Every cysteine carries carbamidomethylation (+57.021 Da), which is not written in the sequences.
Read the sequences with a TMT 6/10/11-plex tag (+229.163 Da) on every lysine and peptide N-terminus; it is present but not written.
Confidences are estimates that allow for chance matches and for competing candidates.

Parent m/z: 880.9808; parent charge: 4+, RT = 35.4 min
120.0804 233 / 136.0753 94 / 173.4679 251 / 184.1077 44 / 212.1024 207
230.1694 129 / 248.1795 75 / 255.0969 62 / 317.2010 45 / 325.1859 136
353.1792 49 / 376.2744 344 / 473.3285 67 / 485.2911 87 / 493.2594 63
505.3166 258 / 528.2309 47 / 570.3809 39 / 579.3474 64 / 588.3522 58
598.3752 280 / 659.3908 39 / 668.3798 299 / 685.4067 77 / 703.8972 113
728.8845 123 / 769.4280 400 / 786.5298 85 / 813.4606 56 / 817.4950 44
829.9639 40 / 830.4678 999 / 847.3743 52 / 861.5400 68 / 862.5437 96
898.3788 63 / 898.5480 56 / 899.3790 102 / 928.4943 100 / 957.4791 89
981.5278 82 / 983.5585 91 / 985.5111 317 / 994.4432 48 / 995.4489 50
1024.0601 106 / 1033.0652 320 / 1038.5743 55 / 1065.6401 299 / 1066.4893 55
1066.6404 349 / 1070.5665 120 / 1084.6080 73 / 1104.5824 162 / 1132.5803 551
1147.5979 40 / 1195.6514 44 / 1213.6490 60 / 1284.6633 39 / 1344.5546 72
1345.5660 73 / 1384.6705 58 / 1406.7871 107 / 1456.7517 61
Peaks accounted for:
m/z 376.27: y1
m/z 505.32: y2
m/z 668.38: y3
m/z 769.43: y4
m/z 983.56: y6
m/z 1084.61: y7
m/z 1213.65: y8
m/z 1033.07: y17++
m/z 317.20: b1
m/z 485.29: b3
m/z 598.38: b4
m/z 685.41: b5
m/z 813.46: b6
m/z 928.49: b7
m/z 985.51: b8
m/z 1132.58: b9
m/z 1456.75: b12
m/z 1024.06: y17-H2O++
m/z 570.38: a4
m/z 1104.58: a9
m/z 184.11: int(PN-CO)
m/z 212.10: int(PN)
m/z 325.19: int(PNL)
m/z 353.18: int(PPGT)
m/z 579.35: int(PPGTLL)
m/z 120.08: Imm-F
m/z 136.08: Imm-Y
m/z 230.17: cleaved tag
Sequences that fit:
1. SPAISQDGFPNLPPGTLLSSVETTLTYEK	0.90
Modified residues: only the fixed ones
Precursor mass error: +5.3 ppm
Share of listed intensity explained: 53%
Bond coverage: 16 of 28
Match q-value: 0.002
Protein's organism: Chaetomium thermophilum
Observed mass: 3519.894 Da

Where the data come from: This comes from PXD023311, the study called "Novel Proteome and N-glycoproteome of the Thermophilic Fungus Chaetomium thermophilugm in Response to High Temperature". Sample source (organism): Thermochaetoides thermophila. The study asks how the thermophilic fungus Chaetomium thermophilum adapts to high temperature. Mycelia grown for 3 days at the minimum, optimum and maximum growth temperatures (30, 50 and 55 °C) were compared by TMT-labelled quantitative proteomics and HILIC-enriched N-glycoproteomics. Conditions of this sample: strain: CGMCC 3.17990; material: mycelium; medium: CCM medium; time: 3 days growth; temperature: 30, 50 and 55 °C mixed in one TMT set; fraction: 10. Enzymatic digestion was performed using trypsin. Measured on Q Exactive Plus (HCD).